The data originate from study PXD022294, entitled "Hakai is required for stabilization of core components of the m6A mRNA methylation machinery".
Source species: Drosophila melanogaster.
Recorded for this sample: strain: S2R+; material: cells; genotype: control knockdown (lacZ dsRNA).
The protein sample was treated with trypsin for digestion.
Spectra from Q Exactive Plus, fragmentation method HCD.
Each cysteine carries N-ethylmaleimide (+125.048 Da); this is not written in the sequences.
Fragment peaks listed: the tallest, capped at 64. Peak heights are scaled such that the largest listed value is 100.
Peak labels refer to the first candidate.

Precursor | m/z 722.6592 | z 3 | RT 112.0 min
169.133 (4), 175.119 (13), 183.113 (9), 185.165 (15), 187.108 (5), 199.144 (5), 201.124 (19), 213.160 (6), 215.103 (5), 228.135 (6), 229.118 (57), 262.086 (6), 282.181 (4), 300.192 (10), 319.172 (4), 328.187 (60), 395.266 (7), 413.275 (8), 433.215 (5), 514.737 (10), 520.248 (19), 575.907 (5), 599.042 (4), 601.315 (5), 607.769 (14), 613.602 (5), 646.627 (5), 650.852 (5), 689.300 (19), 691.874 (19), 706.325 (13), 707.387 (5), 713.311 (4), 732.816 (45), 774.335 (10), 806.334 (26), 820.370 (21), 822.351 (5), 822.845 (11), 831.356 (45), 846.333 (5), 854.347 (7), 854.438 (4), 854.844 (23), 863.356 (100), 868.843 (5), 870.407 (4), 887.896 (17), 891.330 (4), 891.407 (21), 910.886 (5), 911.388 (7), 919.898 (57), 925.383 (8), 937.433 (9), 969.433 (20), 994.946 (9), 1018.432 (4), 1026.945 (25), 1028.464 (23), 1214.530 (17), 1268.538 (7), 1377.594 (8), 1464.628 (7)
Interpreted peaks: 175.119: y1; 319.172: y3; 433.215: y4; 520.248: y5; 706.325: y6; 820.370: y7; 891.407: y8; 1028.464: y9; 514.737: y9++; 1214.530: y11; 607.769: y11++; 1377.594: y12; 689.300: y12++; 1464.628: y13; 732.816: y13++; 806.334: y14++; 863.356: y15++; 919.898: y16++; 613.602: y16+++; 969.433: y17++; 646.627: y17+++; 1026.945: y18++; 229.118: b2; 328.187: b3; 774.335: y14-CH4SO++; 831.356: y15-CH4SO++; 854.347: y15-H2O++; 854.844: y15-NH3++; 887.896: y16-CH4SO++; 910.886: y16-H2O++; 911.388: y16-NH3++; 937.433: y17-CH4SO++; 994.946: y18-CH4SO++; 1018.432: y18-NH3++; 201.124: a2; 300.192: a3; 185.165: int VI-CO; 187.108: int DV-CO; 213.160: int VI; 215.103: int DV; 228.135: int IN; 262.086: int NM[Oxidation]
Possible identities:
1. IDVINM[Oxidation]SYGEHANWSNSGR	very strong, 99%
Modifications: oxidation on M6 | Formula: C91H136N28O32S | Intensity explained: 85% | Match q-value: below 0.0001 | Protein: Tripeptidyl-peptidase 2 (TppII, Q9V6K1) | Position in protein: 421-439 | Protein's organism: Drosophila melanogaster | Neutral mass: 2164.956 Da | Order taken from the database: G9-E10, S17-G18